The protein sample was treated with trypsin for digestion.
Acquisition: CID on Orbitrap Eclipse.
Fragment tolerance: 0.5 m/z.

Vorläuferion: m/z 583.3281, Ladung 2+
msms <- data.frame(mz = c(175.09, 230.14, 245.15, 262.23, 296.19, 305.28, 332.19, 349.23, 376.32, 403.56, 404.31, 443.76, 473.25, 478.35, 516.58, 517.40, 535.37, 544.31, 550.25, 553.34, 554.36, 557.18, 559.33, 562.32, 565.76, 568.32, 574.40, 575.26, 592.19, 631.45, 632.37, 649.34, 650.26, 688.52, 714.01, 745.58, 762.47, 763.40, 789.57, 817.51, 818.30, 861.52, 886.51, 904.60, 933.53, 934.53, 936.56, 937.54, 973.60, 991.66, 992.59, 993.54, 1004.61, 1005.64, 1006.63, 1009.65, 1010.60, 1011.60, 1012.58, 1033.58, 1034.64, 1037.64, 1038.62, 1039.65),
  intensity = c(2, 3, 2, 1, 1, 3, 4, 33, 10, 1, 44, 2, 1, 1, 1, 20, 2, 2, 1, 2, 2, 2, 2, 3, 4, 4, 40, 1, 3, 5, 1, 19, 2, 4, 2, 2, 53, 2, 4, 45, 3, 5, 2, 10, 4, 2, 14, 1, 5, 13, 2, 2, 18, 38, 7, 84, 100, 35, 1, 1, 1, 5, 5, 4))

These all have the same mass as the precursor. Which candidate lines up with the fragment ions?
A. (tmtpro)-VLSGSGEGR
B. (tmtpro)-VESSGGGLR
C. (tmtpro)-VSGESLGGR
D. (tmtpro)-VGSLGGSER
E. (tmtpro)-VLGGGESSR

Candidate E: (tmtpro)-VLGGGESSR.

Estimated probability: 0.99
Peak labels:
y(2) +SR 262.23
y(3) +S 349.23
y(5) +GE 535.37
y(6) +G 592.19
y(7) +G 649.34
y(8) +L 762.47
b(1) +(tmtpro)-V 404.31
b(2) +L 517.40
b(4) +GG 631.45
b(5) +G 688.52
b(6) +E 817.51
b(7) +S 904.60
b(8) +S 991.66
y(2)-NH3 245.15
y(3)-NH3 332.19
b(8)-H2O 973.60
a(1) 376.32
a(6) 789.57
y(7) isotope 650.26
y(8) isotope 763.40
b(8) isotope 992.59